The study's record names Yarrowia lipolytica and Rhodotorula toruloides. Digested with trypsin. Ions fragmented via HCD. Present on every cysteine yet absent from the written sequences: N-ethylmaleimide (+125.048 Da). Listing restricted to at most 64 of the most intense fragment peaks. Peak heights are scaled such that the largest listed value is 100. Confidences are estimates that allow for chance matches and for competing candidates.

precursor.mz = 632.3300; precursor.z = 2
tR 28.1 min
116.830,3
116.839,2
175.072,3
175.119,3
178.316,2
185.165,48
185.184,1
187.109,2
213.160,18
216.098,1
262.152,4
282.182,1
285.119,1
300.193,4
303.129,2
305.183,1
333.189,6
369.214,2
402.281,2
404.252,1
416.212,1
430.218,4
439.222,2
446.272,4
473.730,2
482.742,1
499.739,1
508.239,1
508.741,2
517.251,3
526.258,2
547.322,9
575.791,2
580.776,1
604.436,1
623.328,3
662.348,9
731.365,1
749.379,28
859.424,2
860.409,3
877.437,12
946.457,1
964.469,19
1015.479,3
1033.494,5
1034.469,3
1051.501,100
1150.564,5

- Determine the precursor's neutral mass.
  The neutral mass is 1262.645 Da, from (m/z − 1.00728) × 2.

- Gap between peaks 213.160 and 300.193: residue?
  For a gap of 87.033, the match is serine (S), with residue mass 87.032.

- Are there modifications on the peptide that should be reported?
  No, there is none to report.

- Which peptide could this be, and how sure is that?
  LVSSQSDTLASR
Confidence in the match: 99%

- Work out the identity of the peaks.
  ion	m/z
internal SS	175.072
y_1	175.119
a_2	185.165
internal VS	187.109
b_2	213.160
internal SQ	216.098
y_2	262.152
b_3-H2O	282.182
internal SSQ-H2O	285.119
b_3	300.193
internal SSQ	303.129
y_3	333.189
b_4-H2O	369.214
y_8-H2O++	430.218
y_8++	439.222
y_4	446.272
y_9-H2O++	473.730
y_9++	482.742
y_10-H2O++	517.251
y_10++	526.258
y_5	547.322
y_11++	575.791
precursor-H2O++	623.328
y_6	662.348
y_7-H2O	731.365
y_7	749.379
y_8-H2O	859.424
y_8-NH3	860.409
y_8	877.437
y_9-H2O	946.457
y_9	964.469
y_10-H2O	1033.494
y_10-NH3	1034.469
y_10	1051.501
y_11	1150.564

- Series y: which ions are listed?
  y1, y2, y3, y4, y5, y6, y7, y8, y9, y10 and y11.